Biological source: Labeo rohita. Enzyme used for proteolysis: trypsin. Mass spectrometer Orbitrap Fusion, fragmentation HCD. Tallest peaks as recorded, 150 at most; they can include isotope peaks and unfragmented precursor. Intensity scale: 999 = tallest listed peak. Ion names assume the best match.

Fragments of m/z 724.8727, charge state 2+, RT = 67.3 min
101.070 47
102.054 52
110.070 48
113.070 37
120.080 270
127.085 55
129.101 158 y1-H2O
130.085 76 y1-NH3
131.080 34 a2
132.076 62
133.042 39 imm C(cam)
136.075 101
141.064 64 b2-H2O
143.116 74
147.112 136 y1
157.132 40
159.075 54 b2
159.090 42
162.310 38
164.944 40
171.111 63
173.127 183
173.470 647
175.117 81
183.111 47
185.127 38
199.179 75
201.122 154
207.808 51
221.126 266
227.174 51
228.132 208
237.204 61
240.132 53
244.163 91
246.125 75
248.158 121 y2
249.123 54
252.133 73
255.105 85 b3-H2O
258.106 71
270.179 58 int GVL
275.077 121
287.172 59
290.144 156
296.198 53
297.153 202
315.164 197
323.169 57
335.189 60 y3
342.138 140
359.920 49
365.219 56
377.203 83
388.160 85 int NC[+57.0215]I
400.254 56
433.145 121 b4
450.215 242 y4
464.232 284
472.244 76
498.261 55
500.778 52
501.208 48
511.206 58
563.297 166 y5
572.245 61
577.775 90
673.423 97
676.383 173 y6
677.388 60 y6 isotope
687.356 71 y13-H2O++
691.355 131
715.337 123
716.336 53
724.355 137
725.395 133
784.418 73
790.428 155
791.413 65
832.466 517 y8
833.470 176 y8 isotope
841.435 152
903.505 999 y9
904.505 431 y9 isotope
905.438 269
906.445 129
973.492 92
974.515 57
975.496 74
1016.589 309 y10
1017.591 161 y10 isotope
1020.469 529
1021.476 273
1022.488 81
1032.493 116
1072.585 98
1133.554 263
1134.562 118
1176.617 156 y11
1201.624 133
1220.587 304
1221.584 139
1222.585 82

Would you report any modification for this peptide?
Yes, this peptide has carbamidomethylation on C4.

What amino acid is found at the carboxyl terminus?
Residue: lysine (K).

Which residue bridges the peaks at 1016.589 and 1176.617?
The observed gap, 160.028, agrees with the residue mass of cysteine (C) with carbamidomethylation, 160.031.

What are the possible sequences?
1. GTNC[+57.0215]IAGVLIDSTK: confident, 99%
Probably mixed in: GGLSLDDVNLSETK (2+), giving b3 228.13, b4 315.16, y4 464.23, y6 691.36, y9 1020.47, y10 1133.55, y11 1220.59